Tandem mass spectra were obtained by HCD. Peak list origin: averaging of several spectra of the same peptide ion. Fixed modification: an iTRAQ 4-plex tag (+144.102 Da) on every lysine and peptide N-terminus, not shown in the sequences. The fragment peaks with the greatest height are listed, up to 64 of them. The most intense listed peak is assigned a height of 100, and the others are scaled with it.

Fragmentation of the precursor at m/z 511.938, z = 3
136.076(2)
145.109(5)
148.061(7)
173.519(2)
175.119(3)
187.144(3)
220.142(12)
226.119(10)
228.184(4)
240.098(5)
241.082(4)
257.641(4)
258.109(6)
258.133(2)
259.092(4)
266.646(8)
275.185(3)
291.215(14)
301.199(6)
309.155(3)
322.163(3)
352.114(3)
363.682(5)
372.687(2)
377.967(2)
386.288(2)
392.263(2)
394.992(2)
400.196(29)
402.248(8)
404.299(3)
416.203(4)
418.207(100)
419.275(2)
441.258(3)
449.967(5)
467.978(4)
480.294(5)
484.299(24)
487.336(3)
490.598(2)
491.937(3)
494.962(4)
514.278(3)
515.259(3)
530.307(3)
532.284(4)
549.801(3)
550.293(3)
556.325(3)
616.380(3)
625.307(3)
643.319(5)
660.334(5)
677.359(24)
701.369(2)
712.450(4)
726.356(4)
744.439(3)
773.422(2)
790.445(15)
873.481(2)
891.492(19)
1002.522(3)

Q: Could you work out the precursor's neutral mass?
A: 1532.792 Da. Working: subtract the proton mass 1.00728 from the m/z, then multiply by 3.

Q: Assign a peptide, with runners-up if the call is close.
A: GTDPQTLKEQE [99%]

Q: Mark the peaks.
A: {"145.109": "tag ion", "148.061": "y1", "226.119": "int(PQ)", "258.109": "y2-H2O", "259.092": "y2-NH3", "275.185": "a2", "386.288": "int(LK)", "400.196": "b3-H2O", "402.248": "int(KE)", "418.207": "b3", "487.336": "int(TLK)", "515.259": "b4", "530.307": "int(KEQ)", "549.801": "y8-H2O 2+", "550.293": "y8-NH3 2+", "556.325": "b8-H2O 2+", "616.380": "int(TLKE)", "625.307": "b5-H2O", "643.319": "b5", "660.334": "y4-NH3", "677.359": "y4", "712.450": "int(PQTLK)", "726.356": "b6-H2O", "773.422": "y5-NH3", "790.445": "y5", "873.481": "y6-H2O", "891.492": "y6", "1002.522": "y7-NH3"}

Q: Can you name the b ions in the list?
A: b3, b4 and b5.

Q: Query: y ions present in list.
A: y1, y4, y5 and y6.

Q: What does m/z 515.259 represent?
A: m/z 515.259 is labelled b4, which refers to the first 4 residues (GTDP), charge 1+.